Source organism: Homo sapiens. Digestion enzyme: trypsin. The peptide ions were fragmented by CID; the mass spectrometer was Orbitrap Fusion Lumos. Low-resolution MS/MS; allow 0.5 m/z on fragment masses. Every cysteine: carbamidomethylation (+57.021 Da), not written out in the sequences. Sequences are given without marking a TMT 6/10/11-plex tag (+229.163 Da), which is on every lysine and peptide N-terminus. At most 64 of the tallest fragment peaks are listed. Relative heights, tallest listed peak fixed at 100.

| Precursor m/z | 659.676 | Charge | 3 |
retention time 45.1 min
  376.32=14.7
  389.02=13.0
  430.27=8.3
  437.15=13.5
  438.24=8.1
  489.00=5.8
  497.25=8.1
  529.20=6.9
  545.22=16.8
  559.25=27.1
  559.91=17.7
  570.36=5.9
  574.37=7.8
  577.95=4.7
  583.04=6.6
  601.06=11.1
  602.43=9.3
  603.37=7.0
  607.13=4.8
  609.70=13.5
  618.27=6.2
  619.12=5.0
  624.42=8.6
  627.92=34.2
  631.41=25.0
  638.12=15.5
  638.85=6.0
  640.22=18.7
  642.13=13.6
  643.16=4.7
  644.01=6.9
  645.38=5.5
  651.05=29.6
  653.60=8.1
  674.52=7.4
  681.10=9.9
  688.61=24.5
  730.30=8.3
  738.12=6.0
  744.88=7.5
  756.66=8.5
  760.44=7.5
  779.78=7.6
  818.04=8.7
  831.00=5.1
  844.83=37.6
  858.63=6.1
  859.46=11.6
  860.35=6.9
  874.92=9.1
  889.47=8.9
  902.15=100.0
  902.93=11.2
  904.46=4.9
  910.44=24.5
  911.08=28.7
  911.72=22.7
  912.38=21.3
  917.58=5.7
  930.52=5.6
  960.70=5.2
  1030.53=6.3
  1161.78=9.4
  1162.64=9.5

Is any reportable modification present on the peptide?
None.

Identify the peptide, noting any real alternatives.
LEEEEAAAEKEDR
P(correct): 99%

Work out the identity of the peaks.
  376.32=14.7 [none]
  389.02=13.0 [y4^2+]
  430.27=8.3 [none]
  437.15=13.5 [none]
  438.24=8.1 [none]
  489.00=5.8 [y6^2+]
  497.25=8.1 [none]
  529.20=6.9 [none]
  545.22=16.8 [none]
  559.25=27.1 [none]
  559.91=17.7 [y8^2+]
  570.36=5.9 [none]
  574.37=7.8 [none]
  577.95=4.7 [none]
  583.04=6.6 [none]
  601.06=11.1 [none]
  602.43=9.3 [none]
  603.37=7.0 [none]
  607.13=4.8 [none]
  609.70=13.5 [none]
  618.27=6.2 [none]
  619.12=5.0 [none]
  624.42=8.6 [y9^2+]
  627.92=34.2 [none]
  631.41=25.0 [none]
  638.12=15.5 [none]
  638.85=6.0 [none]
  640.22=18.7 [none]
  642.13=13.6 [none]
  643.16=4.7 [none]
  644.01=6.9 [none]
  645.38=5.5 [none]
  651.05=29.6 [none]
  653.60=8.1 [none]
  674.52=7.4 [none]
  681.10=9.9 [none]
  688.61=24.5 [none]
  730.30=8.3 [b4]
  738.12=6.0 [none]
  744.88=7.5 [none]
  756.66=8.5 [none]
  760.44=7.5 [none]
  779.78=7.6 [none]
  818.04=8.7 [y12^2+]
  831.00=5.1 [none]
  844.83=37.6 [b11^2+]
  858.63=6.1 [none]
  859.46=11.6 [b5]
  860.35=6.9 [b5 iso1]
  874.92=9.1 [none]
  889.47=8.9 [none]
  902.15=100.0 [b12^2+]
  902.93=11.2 [none]
  904.46=4.9 [none]
  910.44=24.5 [none]
  911.08=28.7 [none]
  911.72=22.7 [none]
  912.38=21.3 [none]
  917.58=5.7 [none]
  930.52=5.6 [b6]
  960.70=5.2 [none]
  1030.53=6.3 [y7-17]
  1161.78=9.4 [none]
  1162.64=9.5 [none]

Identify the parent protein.
28S rRNA (uridine-N(3))-methyltransferase (SPOUT1, Q5T280), residues 57 to 69.

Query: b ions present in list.
b4, b5, b6, b11 and b12.

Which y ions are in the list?
y4, y6, y8, y9 and y12.